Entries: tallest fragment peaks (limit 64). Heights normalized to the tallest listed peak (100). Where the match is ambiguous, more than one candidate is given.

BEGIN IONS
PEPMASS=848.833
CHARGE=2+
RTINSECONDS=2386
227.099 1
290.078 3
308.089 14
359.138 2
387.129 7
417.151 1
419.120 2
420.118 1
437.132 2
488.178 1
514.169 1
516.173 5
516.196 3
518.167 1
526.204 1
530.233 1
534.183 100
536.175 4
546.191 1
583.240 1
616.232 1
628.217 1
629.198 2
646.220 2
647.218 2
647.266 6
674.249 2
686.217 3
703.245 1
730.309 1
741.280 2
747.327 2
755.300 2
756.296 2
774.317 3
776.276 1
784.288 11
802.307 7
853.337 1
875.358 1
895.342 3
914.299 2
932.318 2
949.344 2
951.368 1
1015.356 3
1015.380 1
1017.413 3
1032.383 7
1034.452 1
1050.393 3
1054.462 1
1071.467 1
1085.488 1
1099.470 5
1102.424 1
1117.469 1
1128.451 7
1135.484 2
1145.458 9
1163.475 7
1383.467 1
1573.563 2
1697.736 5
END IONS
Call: QQC[+57.0215]NDGVM[+15.9949]TLPEC[+57.0215]E 99%
Elemental formula: C65H105N19O28S3; Intensity explained: 72%; Bond coverage: 9 of 13; Source protein: Complement factor H-like isoform X1 (LOC113064969, A0A6P6M5B8); Location: 1300-1313
Marked peaks: 534.183 is y(4); 308.089 is y(2); 1145.458 is b(10)-H2O; 1163.475 is b(10); 802.307 is b(7); 1032.383 is b(9)-H2O; 387.129 is internal-PEC[+57.0215]; 647.266 is y(5); 516.173 is y(4)-H2O; 1099.470 is b(10)-CH4SO; 1050.393 is b(9); 686.217 is b(6)-NH3; 774.317 is a(7); 290.078 is y(2)-H2O; 895.342 is y(7); 629.198 is b(5)-NH3; 932.318 is b(8)-NH3; 437.132 is y(3); 419.120 is y(3)-H2O; 949.344 is b(8); 646.220 is b(5); 1135.484 is a(10); 703.245 is b(6); 628.217 is b(5)-H2O; 227.099 is internal-PE; 417.151 is b(3); 730.309 is y(6)-H2O; 514.169 is b(4)-NH3

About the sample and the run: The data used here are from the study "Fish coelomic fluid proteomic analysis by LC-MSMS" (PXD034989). The protease here was trypsin. Mass spectrometer used: timsTOF Pro.